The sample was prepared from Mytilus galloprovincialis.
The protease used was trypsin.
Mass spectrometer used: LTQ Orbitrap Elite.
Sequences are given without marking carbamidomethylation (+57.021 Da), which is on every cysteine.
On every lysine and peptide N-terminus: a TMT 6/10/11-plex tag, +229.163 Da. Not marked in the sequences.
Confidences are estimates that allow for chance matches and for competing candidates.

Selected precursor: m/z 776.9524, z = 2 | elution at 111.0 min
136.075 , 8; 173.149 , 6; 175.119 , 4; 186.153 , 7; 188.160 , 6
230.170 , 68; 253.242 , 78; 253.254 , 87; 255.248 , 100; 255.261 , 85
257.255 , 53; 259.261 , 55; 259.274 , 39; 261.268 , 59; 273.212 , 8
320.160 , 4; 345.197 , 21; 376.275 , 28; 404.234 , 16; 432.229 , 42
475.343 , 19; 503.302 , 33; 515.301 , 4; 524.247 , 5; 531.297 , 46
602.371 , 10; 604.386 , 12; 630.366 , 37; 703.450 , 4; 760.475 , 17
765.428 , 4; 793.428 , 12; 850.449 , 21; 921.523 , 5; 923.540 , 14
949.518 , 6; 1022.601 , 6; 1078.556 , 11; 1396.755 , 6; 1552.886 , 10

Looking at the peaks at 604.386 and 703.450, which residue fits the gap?
Gap 99.064: valine (V), residue mass 99.068.

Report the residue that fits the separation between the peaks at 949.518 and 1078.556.
The observed gap, 129.038, agrees with the residue mass of glutamate (E), 129.043.

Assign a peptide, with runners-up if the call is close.
DSVVYGVEVK (confidence 0.99)

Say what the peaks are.
136.075 = imm(Y), 230.170 = whole tag, 320.160 = int VYG, 345.197 = b1, 376.275 = y1, 404.234 = a2, 432.229 = b2, 475.343 = y2, 503.302 = a3, 531.297 = b3, 602.371 = a4, 604.386 = y3, 630.366 = b4, 703.450 = y4, 760.475 = y5, 765.428 = a5, 793.428 = b5, 850.449 = b6, 921.523 = a7, 923.540 = y6, 949.518 = b7, 1022.601 = y7, 1078.556 = b8, 1552.886 = precursor

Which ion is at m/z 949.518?
m/z 949.518 is labelled b7, which refers to the first 7 residues (DSVVYGV), charge 1+.

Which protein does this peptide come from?
Very long-chain fatty acid transport protein (MGAL_10B004776, A0A8B6EA75), residues 559 to 568.